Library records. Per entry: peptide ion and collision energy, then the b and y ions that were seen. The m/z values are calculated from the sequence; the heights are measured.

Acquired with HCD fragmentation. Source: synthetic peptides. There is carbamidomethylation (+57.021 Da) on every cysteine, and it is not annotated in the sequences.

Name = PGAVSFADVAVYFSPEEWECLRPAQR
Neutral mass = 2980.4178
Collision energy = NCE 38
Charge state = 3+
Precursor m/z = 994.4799
|M/Z|height|assignment|
|---|---|---|
|155.081|488|b2|
|175.119|250|y1|
|226.119|999|b3|
|303.178|41|y2|
|325.187|227|b4|
|412.219|58|b5|
|450.745|38|y7 2+|
|471.267|316|y4|
|515.267|31|y8 2+|
|559.287|22|b6|
|608.306|117|y9 2+|
|630.325|40|b7|
|672.828|77|y10 2+|
|745.352|81|b8|
|785.875|115|y12 2+|
|829.391|64|y13 2+|
|900.483|40|y7|
|902.925|50|y14 2+|
|915.457|25|b10|
|984.457|120|y15 2+|
|1033.991|63|y16 2+|
|1069.510|186|y17 2+|
|1119.044|244|y18 2+|
|1176.557|70|y19 2+|
|1212.076|74|y20 2+|
|1285.610|55|y21 2+|
|1329.126|86|y22 2+|
|1344.648|25|y10|
|1570.743|31|y12|

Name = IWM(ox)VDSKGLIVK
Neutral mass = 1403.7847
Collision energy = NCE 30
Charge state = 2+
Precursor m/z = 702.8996
|M/Z|height|assignment|
|---|---|---|
|147.113|542|y1|
|246.181|457|y2|
|300.171|671|b2|
|359.265|63|y3|
|447.206|458|b3|
|529.371|178|y5|
|546.274|578|b4|
|553.318|599|y10 2+|
|646.358|999|y11 2+|
|657.466|52|y6|
|661.301|54|b5|
|744.498|283|y7|
|859.525|513|y8|
|933.450|59|b8|
|958.593|853|y9|
|1105.629|699|y10|
|1258.686|64|b11|

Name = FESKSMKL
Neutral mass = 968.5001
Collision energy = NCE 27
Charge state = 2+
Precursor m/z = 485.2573
|M/Z|height|assignment|
|---|---|---|
|132.102|168|y1|
|260.197|88|y2|
|277.118|564|b2|
|347.202|111|y6 2+|
|364.150|53|b3|
|411.723|143|y7 2+|
|419.710|254|b7 2+|
|478.269|125|y4|
|606.364|85|y5|
|693.396|999|y6|
|710.318|148|b6|
|822.439|251|y7|
|838.413|82|b7|

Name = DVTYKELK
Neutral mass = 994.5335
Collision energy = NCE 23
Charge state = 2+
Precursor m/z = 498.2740
|M/Z|height|assignment|
|---|---|---|
|147.113|187|y1|
|215.103|423|b2|
|260.197|192|y2|
|316.150|154|b3|
|389.239|38|y3|
|391.226|797|y6 2+|
|440.761|311|y7 2+|
|479.214|44|b4|
|517.334|119|y4|
|607.309|25|b5|
|680.398|263|y5|
|736.351|248|b6|
|781.445|999|y6|
|849.435|178|b7|

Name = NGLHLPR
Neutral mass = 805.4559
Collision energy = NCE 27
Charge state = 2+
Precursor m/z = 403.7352
|M/Z|height|assignment|
|---|---|---|
|172.072|327|b2|
|175.119|87|y1|
|261.661|755|y4 2+|
|272.172|413|y2|
|285.156|182|b3|
|318.203|170|y5 2+|
|346.714|277|y6 2+|
|385.256|498|y3|
|422.215|147|b4|
|522.315|999|y4|
|535.299|69|b5|
|635.399|95|y5|
|692.420|74|y6|

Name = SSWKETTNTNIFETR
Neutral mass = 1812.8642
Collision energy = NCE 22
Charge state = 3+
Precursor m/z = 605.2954
|M/Z|height|assignment|
|---|---|---|
|175.071|107|b2|
|175.119|27|y1|
|276.167|119|y2|
|276.642|34|y4 2+|
|333.184|47|y5 2+|
|361.151|15|b3|
|390.206|25|y6 2+|
|405.209|198|y3|
|440.730|53|y7 2+|
|467.717|46|b8 2+|
|489.246|55|b4|
|497.751|25|y8 2+|
|518.241|139|b9 2+|
|548.275|16|y9 2+|
|552.278|999|y4|
|575.262|180|b10 2+|
|631.804|187|b11 2+|
|665.362|308|y5|
|719.336|62|b6|
|727.368|62|y12 2+|
|769.860|13|b13 2+|
|779.405|232|y6|
|820.384|178|b7|
|820.407|178|y13 2+|
|880.452|70|y7|
|934.427|83|b8|
|994.495|30|y8|
|1035.474|43|b9|
|1149.517|138|b10|

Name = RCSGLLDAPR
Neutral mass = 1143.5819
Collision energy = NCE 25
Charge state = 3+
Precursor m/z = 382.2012
|M/Z|height|assignment|
|---|---|---|
|172.108|6|y3 2+|
|175.119|121|y1|
|202.589|6|b3 2+|
|229.622|15|y4 2+|
|231.100|17|b4 2+|
|272.172|161|y2|
|286.164|57|y5 2+|
|317.139|11|b2|
|343.209|500|y3|
|404.171|16|b3|
|458.236|987|y4|
|461.193|524|b4|
|571.320|297|y5|
|574.277|999|b5|
|684.404|9|y6|
|687.361|40|b6|
|802.388|34|b7|

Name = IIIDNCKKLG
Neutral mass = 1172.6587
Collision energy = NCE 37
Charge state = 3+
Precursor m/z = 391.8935
|M/Z|height|assignment|
|---|---|---|
|189.123|494|y2|
|227.175|506|b2|
|303.176|177|y5 2+|
|317.218|819|y3|
|360.197|732|y6 2+|
|417.711|859|y7 2+|
|445.313|696|y4|
|474.253|436|y8 2+|
|605.344|545|y5|
|719.387|545|y6|
|834.414|999|y7|
|947.498|193|y8|

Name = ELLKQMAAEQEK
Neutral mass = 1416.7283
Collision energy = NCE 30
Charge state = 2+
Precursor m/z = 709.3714
|M/Z|height|assignment|
|---|---|---|
|147.113|290|y1|
|243.134|685|b2|
|276.155|228|y2|
|356.218|131|b3|
|404.214|221|y3|
|484.313|62|b4|
|507.768|34|b9 2+|
|531.766|601|y9 2+|
|533.257|234|y4|
|588.308|471|y10 2+|
|604.294|321|y5|
|612.372|148|b5|
|636.319|30|b11 2+|
|644.850|185|y11 2+|
|675.331|554|y6|
|743.412|102|b6|
|806.371|732|y7|
|814.449|88|b7|
|885.486|72|b8|
|934.430|999|y8|
|1014.529|124|b9|
|1062.525|533|y9|
|1142.587|57|b10|
|1175.609|203|y10|
|1271.630|75|b11|

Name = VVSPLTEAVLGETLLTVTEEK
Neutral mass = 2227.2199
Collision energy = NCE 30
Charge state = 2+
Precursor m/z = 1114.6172
|M/Z|height|assignment|
|---|---|---|
|147.113|70|y1|
|199.144|369|b2|
|276.155|146|y2|
|286.176|99|b3|
|383.229|45|b4|
|405.198|98|y3|
|496.313|68|b5|
|506.246|588|y4|
|597.361|92|b6|
|605.314|256|y5|
|610.324|29|y11 2+|
|706.362|436|y6|
|726.403|112|b7|
|797.440|416|b8|
|816.441|17|y15 2+|
|819.446|234|y7|
|896.509|163|b9|
|932.530|119|y8|
|972.033|79|y18 2+|
|1009.593|73|b10|
|1015.549|43|y19 2+|
|1033.578|181|y9|
|1066.614|22|b11|
|1162.620|166|y10|
|1219.642|999|y11|
|1332.726|683|y12|
|1431.794|272|y13|
|1502.831|214|y14|
|1631.874|121|y15|
|1732.922|94|y16|
|1846.005|16|y17|
|1943.058|25|y18|

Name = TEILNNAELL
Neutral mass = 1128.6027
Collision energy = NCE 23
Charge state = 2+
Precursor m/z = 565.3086
|M/Z|height|assignment|
|---|---|---|
|132.102|743|y1|
|231.098|210|b2|
|245.186|872|y2|
|344.182|165|b3|
|756.389|330|b7|
|885.431|999|b8|
|998.515|271|b9|

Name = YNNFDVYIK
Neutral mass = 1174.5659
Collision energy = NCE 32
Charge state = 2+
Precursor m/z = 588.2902
|M/Z|height|assignment|
|---|---|---|
|147.113|835|y1|
|260.197|684|y2|
|278.114|874|b2|
|392.156|185|b3|
|423.260|999|y3|
|522.329|470|y4|
|637.356|620|y5|
|753.320|114|b6|
|784.424|457|y6|
|898.467|908|y7|
|1012.510|506|y8|

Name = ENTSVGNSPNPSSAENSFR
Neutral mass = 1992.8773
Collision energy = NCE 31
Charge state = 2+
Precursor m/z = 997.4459
|M/Z|height|assignment|
|---|---|---|
|175.119|98|y1|
|244.093|169|b2|
|322.187|74|y2|
|345.140|115|b3|
|409.219|99|y3|
|432.173|91|b4|
|497.733|36|y9 2+|
|523.262|192|y4|
|531.241|35|b5|
|588.262|27|b6|
|603.281|78|y11 2+|
|646.797|39|y12 2+|
|652.305|146|y5|
|702.305|15|b7|
|723.342|167|y6|
|732.329|19|y14 2+|
|781.863|17|y15 2+|
|789.337|79|b8|
|810.374|181|y7|
|897.406|72|y8|
|994.459|875|y9|
|1108.502|117|y10|
|1205.555|999|y11|
|1292.587|369|y12|
|1406.630|157|y13|
|1463.651|634|y14|
|1562.719|101|y15|
|1649.751|29|y16|

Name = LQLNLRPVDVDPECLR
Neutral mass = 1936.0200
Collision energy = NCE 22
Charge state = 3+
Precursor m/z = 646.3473
|M/Z|height|assignment|
|---|---|---|
|175.119|5|y1|
|242.150|386|b2|
|337.668|137|y5 2+|
|355.234|55|b3|
|369.735|17|b6 2+|
|395.182|35|y6 2+|
|444.716|4|y7 2+|
|448.234|7|y3|
|467.795|16|b8 2+|
|469.277|16|b4|
|525.309|38|b9 2+|
|574.843|40|b10 2+|
|577.276|7|y4|
|582.361|12|b5|
|600.290|30|y10 2+|
|632.356|126|b11 2+|
|674.329|254|y5|
|678.340|66|y11 2+|
|680.883|3|b12 2+|
|734.882|60|y12 2+|
|738.462|28|b6|
|789.356|60|y6|
|791.904|264|y13 2+|
|848.446|999|y14 2+|
|888.424|19|y7|
|912.475|49|y15 2+|
|934.583|6|b8|
|1003.451|13|y8|
|1049.610|14|b9|
|1148.679|10|b10|
|1199.573|12|y10|
|1263.706|27|b11|